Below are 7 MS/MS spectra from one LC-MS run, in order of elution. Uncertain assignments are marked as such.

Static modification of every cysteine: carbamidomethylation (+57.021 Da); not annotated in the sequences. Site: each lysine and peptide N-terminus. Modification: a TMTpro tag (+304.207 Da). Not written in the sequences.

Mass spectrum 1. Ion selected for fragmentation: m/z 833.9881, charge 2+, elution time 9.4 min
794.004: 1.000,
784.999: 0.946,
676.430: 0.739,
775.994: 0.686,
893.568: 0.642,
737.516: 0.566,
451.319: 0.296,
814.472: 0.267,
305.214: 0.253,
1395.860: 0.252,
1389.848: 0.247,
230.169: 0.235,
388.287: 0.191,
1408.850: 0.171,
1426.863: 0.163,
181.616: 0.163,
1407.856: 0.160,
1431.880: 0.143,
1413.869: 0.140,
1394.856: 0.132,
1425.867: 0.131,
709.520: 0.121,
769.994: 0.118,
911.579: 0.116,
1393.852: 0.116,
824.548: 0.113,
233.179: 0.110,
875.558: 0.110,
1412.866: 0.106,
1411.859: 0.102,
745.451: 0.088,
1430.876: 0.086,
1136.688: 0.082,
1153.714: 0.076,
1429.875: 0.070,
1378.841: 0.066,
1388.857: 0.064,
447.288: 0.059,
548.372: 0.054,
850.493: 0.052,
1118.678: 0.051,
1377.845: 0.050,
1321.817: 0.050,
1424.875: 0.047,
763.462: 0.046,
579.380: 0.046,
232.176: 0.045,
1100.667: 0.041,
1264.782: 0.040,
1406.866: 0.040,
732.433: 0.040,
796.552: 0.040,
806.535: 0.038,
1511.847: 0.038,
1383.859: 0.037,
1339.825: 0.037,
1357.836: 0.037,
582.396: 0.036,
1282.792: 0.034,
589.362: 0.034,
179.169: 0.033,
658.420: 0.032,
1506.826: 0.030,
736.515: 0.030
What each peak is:
- 305.21: tag ion
- 451.32: y(1)
- 548.37: y(2)
- 658.42: y(4)-H2O
- 676.43: y(4)
- 709.52: a(1)
- 737.52: b(1)
- 745.45: y(5)-H3PO4
- 785.00: parent-H3PO4(2+)
- 796.55: a(2)
- 806.54: b(2)-H2O
- 824.55: b(2)
- 893.57: b(3)-H3PO4
- 1118.68: b(6)-H3PO4
Call: KSS[Phospho]AGPK (98%)

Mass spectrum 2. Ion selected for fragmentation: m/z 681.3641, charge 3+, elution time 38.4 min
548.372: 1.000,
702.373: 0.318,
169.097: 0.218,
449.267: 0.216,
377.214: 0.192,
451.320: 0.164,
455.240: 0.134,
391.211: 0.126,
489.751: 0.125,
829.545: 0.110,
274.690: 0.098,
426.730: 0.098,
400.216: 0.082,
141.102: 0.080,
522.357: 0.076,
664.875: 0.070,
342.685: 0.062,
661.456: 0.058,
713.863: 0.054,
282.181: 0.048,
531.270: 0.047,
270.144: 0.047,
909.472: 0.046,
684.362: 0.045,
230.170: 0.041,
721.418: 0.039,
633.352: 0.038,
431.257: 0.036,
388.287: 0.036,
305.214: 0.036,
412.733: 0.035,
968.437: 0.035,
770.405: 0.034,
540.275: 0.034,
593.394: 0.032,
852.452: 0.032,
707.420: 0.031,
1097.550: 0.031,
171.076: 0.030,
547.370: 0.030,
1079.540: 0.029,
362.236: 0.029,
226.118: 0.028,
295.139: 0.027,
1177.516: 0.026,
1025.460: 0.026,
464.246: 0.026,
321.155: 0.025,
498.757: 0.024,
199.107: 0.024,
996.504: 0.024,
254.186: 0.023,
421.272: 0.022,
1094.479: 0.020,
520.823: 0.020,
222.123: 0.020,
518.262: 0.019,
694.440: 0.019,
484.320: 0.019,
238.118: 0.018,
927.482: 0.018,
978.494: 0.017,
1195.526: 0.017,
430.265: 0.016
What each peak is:
- 141.10: internal PA-CO
- 169.10: internal PA
- 199.11: internal TP
- 226.12: internal PAG
- 270.14: internal TPA
- 274.69: y(2)(2+)
- 282.18: internal PAI
- 305.21: tag ion
- 362.24: b(1)
- 421.27: a(2)
- 431.26: b(2)-H2O
- 449.27: b(2)
- 451.32: y(1)
- 548.37: y(2)
- 633.35: b(4)
- 661.46: y(3)
- 702.37: b(5)-H3PO4
- 829.55: y(5)
- 927.48: b(8)-H3PO4
- 968.44: b(7)
- 1025.46: b(8)
- 1094.48: b(9)-H2O
- 1195.53: b(10)-H2O
Call: GSPSS[Phospho]PAGSTPAIPK (98%)

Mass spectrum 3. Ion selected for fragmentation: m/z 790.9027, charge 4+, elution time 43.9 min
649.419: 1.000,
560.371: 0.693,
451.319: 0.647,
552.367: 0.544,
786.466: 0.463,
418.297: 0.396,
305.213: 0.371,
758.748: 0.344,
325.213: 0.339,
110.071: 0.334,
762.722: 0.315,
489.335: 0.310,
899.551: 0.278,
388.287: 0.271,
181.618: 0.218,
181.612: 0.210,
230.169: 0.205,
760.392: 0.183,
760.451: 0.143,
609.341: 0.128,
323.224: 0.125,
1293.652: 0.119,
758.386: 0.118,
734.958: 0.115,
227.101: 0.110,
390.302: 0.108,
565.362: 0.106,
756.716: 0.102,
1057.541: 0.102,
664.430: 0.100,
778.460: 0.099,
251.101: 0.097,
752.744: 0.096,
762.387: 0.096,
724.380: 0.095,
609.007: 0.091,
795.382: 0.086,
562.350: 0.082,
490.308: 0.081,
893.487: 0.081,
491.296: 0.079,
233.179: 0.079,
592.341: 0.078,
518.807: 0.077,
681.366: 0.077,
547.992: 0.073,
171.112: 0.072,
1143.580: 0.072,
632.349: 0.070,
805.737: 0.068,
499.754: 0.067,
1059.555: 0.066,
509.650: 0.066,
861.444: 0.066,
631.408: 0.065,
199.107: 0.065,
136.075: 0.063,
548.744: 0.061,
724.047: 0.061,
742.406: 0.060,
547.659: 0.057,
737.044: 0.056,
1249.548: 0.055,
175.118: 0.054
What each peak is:
- 110.07: imm H
- 171.11: internal PT-CO
- 199.11: internal PT
- 227.10: internal PE
- 305.21: tag ion
- 325.21: y(3)(2+)
- 390.30: a(1)
- 418.30: b(1)
- 451.32: y(1)
- 489.34: b(2)
- 490.31: b(8)(3+)
- 518.81: b(7)(2+)
- 547.66: b(10)(3+)
- 547.99: b(10)(3+) 13C
- 552.37: y(2)
- 560.37: b(3)
- 631.41: y(3)-H2O
- 649.42: y(3)
- 734.96: b(8)(2+)
- 760.45: y(4)-H2O
- 778.46: y(4)
- 786.47: b(5)
- 893.49: y(5)
- 899.55: b(6)
Call: IAAPELHKGDS[Phospho]DSEEDEPTK (55%); or IAAPELHKGDSDS[Phospho]EEDEPTK (45%)
These differ only in where the modification sits.

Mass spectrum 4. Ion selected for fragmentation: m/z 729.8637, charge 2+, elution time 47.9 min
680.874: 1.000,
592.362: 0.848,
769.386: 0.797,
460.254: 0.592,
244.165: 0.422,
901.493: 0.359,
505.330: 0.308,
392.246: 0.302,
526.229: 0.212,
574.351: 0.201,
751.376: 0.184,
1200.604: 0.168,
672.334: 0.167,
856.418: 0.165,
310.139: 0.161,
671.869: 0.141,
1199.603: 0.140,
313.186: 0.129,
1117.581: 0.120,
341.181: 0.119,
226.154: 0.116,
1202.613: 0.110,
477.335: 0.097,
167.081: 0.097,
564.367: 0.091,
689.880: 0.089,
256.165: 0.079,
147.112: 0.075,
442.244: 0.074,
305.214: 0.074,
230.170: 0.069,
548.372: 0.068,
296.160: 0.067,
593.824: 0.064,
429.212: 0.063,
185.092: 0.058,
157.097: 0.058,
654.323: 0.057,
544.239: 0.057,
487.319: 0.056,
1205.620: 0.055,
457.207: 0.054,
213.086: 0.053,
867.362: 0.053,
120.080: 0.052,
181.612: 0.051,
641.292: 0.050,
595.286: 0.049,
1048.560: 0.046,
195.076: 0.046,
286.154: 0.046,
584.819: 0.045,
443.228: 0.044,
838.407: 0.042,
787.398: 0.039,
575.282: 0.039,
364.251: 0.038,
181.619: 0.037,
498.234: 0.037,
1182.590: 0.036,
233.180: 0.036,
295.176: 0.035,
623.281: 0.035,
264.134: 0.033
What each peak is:
- 286.15: y(2)-NH3
- 305.21: tag ion
- 364.25: a(1)
- 392.25: b(1)
- 477.34: a(2)
- 487.32: b(2)-H2O
- 505.33: b(2)
- 574.35: b(3)-H3PO4
- 593.82: b(8)-H3PO4(2+)
- 654.32: b(3)-H2O
- 672.33: b(3)
- 680.87: parent-H3PO4(2+)
- 751.38: b(4)-H2O
- 769.39: b(4)
- 787.40: y(6)
- 856.42: y(7)-H3PO4
Call: SLS[Phospho]PCRAQR (95%)

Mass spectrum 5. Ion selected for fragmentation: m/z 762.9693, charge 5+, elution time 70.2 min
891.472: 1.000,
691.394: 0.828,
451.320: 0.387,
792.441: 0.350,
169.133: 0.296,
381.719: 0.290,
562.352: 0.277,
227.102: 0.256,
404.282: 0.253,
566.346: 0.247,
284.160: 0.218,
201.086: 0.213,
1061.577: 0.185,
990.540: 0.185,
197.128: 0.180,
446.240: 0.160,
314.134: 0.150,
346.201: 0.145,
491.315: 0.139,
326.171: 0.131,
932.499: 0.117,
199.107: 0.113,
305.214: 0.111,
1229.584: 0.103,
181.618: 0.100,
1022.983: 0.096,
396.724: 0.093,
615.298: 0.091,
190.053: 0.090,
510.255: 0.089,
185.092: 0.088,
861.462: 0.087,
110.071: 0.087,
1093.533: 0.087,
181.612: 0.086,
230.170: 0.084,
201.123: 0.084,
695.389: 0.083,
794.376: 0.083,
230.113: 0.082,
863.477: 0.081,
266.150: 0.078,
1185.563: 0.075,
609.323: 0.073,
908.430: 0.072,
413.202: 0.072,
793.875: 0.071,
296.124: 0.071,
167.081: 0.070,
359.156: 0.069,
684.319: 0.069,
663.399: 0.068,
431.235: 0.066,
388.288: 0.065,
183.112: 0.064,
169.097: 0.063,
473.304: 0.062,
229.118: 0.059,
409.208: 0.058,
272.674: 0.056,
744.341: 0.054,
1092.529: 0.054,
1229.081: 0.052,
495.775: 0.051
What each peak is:
- 110.07: imm H
- 167.08: internal SP-H2O
- 169.10: internal AP
- 169.13: internal PV-CO
- 183.11: internal VT-H2O
- 185.09: internal SP
- 197.13: internal PV
- 199.11: internal PE-CO
- 201.09: internal AE
- 201.12: internal VT
- 227.10: internal PE
- 229.12: internal EV
- 230.11: internal TQ
- 266.15: internal PVS-H2O
- 284.16: internal PVS
- 296.12: internal SPE-H2O
- 305.21: tag ion
- 314.13: internal SPE
- 326.17: internal PEV
- 359.16: internal TQE
- 396.72: y(4)(2+)
- 404.28: b(1)
- 413.20: internal VSPE
- 431.24: y(5)-H3PO4(2+)
- 451.32: y(1)
- 473.30: b(2)-H2O
- 491.32: b(2)
- 510.26: internal PVSPE
- 562.35: b(3)
- 566.35: y(2)
- 609.32: internal PVSPEV
- 615.30: y(8)-H3PO4(2+)
- 663.40: a(4)
- 684.32: internal PEVTQE
- 691.39: b(4)
- 695.39: y(3)
- 744.34: y(10)-H3PO4(2+)
- 792.44: y(4)
- 793.88: y(11)-H3PO4(2+)
- 794.38: y(11)-H3PO4(2+) 13C
- 861.46: y(5)-H3PO4
- 863.48: a(6)
- 891.47: b(6)
- 932.50: y(6)-H3PO4
- 990.54: b(7)
- 1061.58: b(8)
- 1092.53: y(7)-H3PO4
- 1229.58: y(8)-H3PO4
Call: VSAEAEVAPVSPEVTQEVVEEHCAS[Phospho]PEDK (99%)

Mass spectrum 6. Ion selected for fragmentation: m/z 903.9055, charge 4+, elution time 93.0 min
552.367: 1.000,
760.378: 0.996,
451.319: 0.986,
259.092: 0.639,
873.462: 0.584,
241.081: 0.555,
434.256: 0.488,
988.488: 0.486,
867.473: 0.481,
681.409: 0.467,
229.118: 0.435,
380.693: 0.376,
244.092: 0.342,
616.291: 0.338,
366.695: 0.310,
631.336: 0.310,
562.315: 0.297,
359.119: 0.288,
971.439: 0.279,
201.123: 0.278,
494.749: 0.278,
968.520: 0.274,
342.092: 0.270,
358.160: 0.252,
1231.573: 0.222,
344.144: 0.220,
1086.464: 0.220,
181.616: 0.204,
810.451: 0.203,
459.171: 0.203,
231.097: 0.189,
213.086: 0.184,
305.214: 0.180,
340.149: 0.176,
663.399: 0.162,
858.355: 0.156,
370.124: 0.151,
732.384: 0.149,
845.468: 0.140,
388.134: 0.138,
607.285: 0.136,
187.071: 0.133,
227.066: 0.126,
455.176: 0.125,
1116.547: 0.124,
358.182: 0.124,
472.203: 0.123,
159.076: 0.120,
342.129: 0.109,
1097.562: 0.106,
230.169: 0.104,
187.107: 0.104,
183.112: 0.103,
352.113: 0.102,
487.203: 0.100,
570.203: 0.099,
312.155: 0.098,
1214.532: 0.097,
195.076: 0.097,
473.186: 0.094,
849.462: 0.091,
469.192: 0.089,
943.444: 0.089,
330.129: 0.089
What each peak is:
- 159.08: internal TG
- 187.07: internal GE
- 201.12: internal LD-CO
- 213.09: internal ET-H2O
- 229.12: internal LD
- 231.10: internal ET
- 241.08: internal EE-H2O
- 244.09: internal DQ
- 259.09: internal EE
- 305.21: tag ion
- 330.13: internal DDV
- 340.15: internal ELD-H2O
- 344.14: internal DLD
- 358.16: internal ELD
- 359.12: internal DQD
- 370.12: internal EEE-H2O
- 388.13: internal EEE
- 434.26: b(1)
- 451.32: y(1)
- 459.17: internal DLDD
- 472.20: internal LDQD
- 473.19: internal DVEE
- 487.20: internal EEVE
- 552.37: y(2)
- 562.32: b(2)
- 631.34: b(3)-H3PO4
- 663.40: y(3)-H2O
- 681.41: y(3)
- 760.38: b(4)-H3PO4
- 810.45: y(4)
- 849.46: y(5)-H2O
- 858.36: b(4)
- 867.47: y(5)
- 873.46: b(5)-H3PO4
- 943.44: a(5)
- 968.52: y(6)
- 971.44: b(5)
- 988.49: b(6)-H3PO4
- 1086.46: b(6)
- 1097.56: y(7)
- 1116.55: b(7)-H3PO4
- 1214.53: b(7)
- 1231.57: b(8)-H3PO4
Call: EQS[Phospho]ELDQDLDDVEEVEEEETGEETK (99%)

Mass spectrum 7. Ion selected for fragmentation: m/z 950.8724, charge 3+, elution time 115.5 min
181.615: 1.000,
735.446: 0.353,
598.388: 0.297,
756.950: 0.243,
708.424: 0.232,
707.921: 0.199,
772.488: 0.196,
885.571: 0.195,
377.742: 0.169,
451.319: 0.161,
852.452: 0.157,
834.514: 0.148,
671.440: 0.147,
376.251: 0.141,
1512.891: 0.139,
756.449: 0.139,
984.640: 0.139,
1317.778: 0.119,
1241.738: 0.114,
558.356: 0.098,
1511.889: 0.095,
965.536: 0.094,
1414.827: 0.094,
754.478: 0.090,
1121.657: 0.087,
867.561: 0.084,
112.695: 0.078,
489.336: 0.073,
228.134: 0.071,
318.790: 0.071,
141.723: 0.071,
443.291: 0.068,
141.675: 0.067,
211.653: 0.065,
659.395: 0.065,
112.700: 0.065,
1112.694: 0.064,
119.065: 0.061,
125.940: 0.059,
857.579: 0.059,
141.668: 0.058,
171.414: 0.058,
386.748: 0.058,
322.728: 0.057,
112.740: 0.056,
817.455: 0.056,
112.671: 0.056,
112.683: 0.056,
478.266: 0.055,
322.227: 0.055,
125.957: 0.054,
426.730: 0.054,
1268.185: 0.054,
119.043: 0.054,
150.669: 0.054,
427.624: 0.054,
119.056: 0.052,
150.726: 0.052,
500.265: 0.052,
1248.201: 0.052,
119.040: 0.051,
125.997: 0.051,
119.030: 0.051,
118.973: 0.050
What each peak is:
- 228.13: internal VQ
- 376.25: b(1)
- 451.32: y(1)
- 478.27: internal PPPVS
- 489.34: b(2)
- 558.36: b(3)-H3PO4
- 598.39: y(2)
- 659.40: y(9)(2+)
- 671.44: b(4)-H3PO4
- 707.92: y(10)(2+)
- 708.42: y(10)(2+) 13C
- 735.45: y(3)
- 756.45: y(11)(2+)
- 756.95: y(11)(2+) 13C
- 772.49: b(5)-H3PO4
- 834.51: y(4)
- 852.45: b(5)-H2O
- 885.57: b(6)-H3PO4
- 965.54: b(6)-H2O
- 984.64: b(7)-H3PO4
- 1112.69: b(8)-H3PO4
- 1121.66: y(7)
- 1241.74: b(9)-H3PO4
- 1317.78: y(9)
- 1414.83: y(10)
- 1511.89: y(11)
- 1512.89: y(11) 13C
Call: ALS[Phospho]ITLVQEPPPVSTVVHFK (99%)

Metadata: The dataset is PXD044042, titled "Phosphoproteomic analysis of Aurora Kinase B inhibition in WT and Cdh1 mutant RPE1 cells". The sample material stems from Homo sapiens. Recorded for this sample: strain: RPE1; material: cells; tmt mix: wild type and Cdh1 mutant, barasertib and untreated. The proteins were cleaved with trypsin. Setup: Orbitrap Eclipse, HCD.